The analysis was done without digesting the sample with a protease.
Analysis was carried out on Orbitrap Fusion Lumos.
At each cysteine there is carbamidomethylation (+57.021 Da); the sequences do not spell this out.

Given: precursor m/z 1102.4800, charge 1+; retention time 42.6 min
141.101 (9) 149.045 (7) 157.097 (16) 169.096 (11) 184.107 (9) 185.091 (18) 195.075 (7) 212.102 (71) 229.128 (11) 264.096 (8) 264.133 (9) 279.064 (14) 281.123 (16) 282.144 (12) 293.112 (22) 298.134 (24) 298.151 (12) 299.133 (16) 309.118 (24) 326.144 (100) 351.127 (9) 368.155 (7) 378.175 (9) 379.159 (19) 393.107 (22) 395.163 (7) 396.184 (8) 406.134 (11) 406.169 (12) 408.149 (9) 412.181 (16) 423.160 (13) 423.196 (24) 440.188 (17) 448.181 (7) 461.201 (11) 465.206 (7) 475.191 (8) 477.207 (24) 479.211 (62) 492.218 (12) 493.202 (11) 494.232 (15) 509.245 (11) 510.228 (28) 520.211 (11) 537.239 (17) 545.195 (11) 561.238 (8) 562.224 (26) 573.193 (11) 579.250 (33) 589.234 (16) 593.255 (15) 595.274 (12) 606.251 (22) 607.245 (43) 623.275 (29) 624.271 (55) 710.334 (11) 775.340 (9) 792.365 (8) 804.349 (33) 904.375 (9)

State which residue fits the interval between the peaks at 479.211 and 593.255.
It works out to 114.044, which fits asparagine (N) (residue mass 114.043).

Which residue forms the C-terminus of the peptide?
Y, tyrosine.

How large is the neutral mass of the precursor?
The m/z less the proton mass (1.00728), all multiplied by 1, is 1101.473 Da.

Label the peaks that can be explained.
y4 479.211 | y5 593.255 | y7 804.349 | b2 185.091 | b3 299.133 | b4 396.184 | b5 510.228 | b6 624.271 | b8 792.365 | y2-H2O 293.112 | y4-H2O 461.201 | b5-H2O 492.218 | b5-NH3 493.202 | b6-NH3 607.245 | b8-NH3 775.340 | b9-NH3 904.375 | a2 157.097 | internal NPN 326.144 | internal NPAE 412.181 | internal PNPN 423.196 | internal NPNN 440.188 | internal PNNPA 494.232 | internal PNPNN 537.239 | internal PNNPAE 623.275

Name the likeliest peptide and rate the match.
SPNPNNPAEY
Confidence in the match: near certain
Also possible: -

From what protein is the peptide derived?
Zinc finger FYVE domain-containing protein 9 (ZFYVE9, O95405, Homo sapiens), residues 773 to 782.

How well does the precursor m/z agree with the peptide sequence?
Error 0.0 ppm vs. calculated m/z 1102.4800.